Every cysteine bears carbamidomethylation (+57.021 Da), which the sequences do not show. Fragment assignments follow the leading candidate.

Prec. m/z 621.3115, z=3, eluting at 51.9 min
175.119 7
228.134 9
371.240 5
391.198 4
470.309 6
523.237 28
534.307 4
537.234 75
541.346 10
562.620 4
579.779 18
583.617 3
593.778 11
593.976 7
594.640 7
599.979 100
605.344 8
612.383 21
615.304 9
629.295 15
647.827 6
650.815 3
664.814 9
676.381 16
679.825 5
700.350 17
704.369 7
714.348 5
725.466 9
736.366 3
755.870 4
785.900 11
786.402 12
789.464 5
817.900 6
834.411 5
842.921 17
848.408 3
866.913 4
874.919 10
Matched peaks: 175.119 [y1] | 228.134 [b2] | 371.240 [y3-CH4SO] | 391.198 [b3] | 470.309 [y4-CH4SO] | 534.307 [y4] | 541.346 [y5-CH4SO] | 583.617 [y15³⁺] | 599.979 [prec-CH4SO³⁺] | 605.344 [y5] | 612.383 [y6-CH4SO] | 615.304 [prec-H2O³⁺] | 647.827 [y12-CH4SO²⁺] | 676.381 [y6] | 679.825 [y12²⁺] | 704.369 [y13-CH4SO²⁺] | 725.466 [y7-CH4SO] | 736.366 [y13²⁺] | 785.900 [y14-CH4SO²⁺] | 786.402 [y14-CH4SO²⁺ iso1] | 789.464 [y7] | 817.900 [y14²⁺] | 842.921 [y15-CH4SO²⁺] | 874.919 [y15²⁺]
Peptide candidates:
1. INYLAYAPEIAAVM[+15.9949]LR, carrying a calcium ion in place of two protons (+37.947 Da) at an undetermined site, fairly confident
Precursor neutral mass: 1860.913 Da

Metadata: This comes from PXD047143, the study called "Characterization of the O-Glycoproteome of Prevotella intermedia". The origin of the sample is Prevotella intermedia ATCC 25611 = DSM 20706. Proteins were digested with trypsin. The instrument in this experiment was Orbitrap Fusion Lumos.